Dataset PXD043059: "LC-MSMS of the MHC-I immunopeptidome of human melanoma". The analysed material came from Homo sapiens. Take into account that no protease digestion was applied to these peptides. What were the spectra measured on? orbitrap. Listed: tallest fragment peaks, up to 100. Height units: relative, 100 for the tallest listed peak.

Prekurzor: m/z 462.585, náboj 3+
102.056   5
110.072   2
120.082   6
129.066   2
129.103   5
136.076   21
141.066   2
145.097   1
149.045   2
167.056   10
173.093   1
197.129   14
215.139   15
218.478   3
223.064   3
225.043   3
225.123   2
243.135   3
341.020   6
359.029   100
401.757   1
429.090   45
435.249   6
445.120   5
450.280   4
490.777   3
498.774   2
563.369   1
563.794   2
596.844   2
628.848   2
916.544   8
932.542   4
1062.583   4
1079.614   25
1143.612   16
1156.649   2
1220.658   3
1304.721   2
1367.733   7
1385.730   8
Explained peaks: 450.28 -> y3, 563.37 -> y4, 490.78 -> y7++, 1143.61 -> y8, 628.85 -> y9++, 243.14 -> b2, 1220.66 -> b9, 916.54 -> y7-CH4SO, 1079.61 -> y8-CH4SO, 563.79 -> y8-NH3++, 225.12 -> b2-H2O, 102.06 -> a1, 215.14 -> a2, 1385.73 -> prec, 120.08 -> Imm-F, 136.08 -> Imm-Y
Ranking:
#1 ELYNRM[+15.9949]LKRF (99%)
Monoisotopic mass: 1384.7285 Da
Explained intensity: 34%
Cleavages seen: 6 of 9
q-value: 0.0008
Neutral mass: 1384.733 Da
Residues the ladder does not order: N4-M6, K8-R9